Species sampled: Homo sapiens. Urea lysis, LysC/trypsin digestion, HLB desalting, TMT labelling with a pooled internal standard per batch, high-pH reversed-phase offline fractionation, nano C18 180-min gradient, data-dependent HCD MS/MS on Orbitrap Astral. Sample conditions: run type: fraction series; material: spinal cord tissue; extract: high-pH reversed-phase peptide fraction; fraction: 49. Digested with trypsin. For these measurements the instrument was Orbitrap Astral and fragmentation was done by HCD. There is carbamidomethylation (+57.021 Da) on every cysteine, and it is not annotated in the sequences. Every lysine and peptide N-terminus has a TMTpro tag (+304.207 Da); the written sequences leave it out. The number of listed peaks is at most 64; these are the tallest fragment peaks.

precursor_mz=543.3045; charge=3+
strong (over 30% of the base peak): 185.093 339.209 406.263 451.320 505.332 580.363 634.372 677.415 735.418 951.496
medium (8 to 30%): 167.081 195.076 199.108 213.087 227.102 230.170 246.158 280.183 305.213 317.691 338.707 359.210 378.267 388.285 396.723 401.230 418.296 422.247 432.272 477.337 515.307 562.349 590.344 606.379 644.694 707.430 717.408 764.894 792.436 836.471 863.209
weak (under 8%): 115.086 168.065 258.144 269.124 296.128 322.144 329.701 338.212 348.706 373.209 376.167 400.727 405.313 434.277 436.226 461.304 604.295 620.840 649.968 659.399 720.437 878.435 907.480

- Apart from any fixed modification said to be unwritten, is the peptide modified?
  None to report.

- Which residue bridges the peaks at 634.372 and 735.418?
  A residue mass of 101.048, that of threonine (T), matches the observed gap of 101.046.

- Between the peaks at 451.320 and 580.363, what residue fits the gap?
  The gap equals 129.043 and corresponds to glutamate (E), which has a residue mass of 129.043.

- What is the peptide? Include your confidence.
  TVETTDPEK, near certain, 99%

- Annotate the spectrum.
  {"int DP-CO": 185.093, "int PE-CO": 199.108, "int DP": 213.087, "int PE": 227.102, "cleaved tag": 305.213, "y3++": 339.209, "a1": 378.267, "y4++": 396.723, "b1": 406.263, "y1": 451.320, "a2": 477.337, "b2": 505.332, "y2-H2O": 562.349, "y2": 580.363, "a3": 606.379, "b3": 634.372, "y3-H2O": 659.399, "y3": 677.415, "a4": 707.430, "b4-H2O": 717.408, "b4": 735.418, "y4": 792.436, "b5": 836.471, "b6": 951.496}

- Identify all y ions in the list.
  y1, y2, y3 and y4.

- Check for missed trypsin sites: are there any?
  Zero missed sites.

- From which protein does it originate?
  Rab GDP dissociation inhibitor alpha (GDI1, P31150), residues 356 to 364.

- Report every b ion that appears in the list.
  b1, b2, b3, b4, b5 and b6.